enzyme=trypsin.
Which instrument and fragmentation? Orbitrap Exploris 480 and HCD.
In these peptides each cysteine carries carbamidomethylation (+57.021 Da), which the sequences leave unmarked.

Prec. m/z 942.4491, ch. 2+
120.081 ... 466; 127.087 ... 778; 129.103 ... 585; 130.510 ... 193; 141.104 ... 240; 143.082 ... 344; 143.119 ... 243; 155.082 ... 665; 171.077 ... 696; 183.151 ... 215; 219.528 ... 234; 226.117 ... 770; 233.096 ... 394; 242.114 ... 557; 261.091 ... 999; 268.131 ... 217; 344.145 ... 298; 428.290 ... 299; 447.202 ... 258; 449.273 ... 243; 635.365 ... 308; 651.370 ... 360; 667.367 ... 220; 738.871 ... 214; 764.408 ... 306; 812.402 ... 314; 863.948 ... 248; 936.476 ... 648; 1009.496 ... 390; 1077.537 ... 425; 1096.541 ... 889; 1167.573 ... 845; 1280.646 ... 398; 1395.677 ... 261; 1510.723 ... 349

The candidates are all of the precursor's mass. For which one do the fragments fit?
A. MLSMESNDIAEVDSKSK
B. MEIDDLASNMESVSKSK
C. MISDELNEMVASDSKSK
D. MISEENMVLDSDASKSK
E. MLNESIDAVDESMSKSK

Choice B (MEIDDLASNMESVSKSK).

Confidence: 0.99
Annotated peaks: 129.103 y1-H2O, 233.096 a2, 261.091 b2, 344.145 int IDD, 449.273 y4, 635.365 y6, 764.408 y7, 812.402 y15++, 1009.496 y9, 1096.541 y10, 1167.573 y11, 1280.646 y12, 1395.677 y13, 1510.723 y14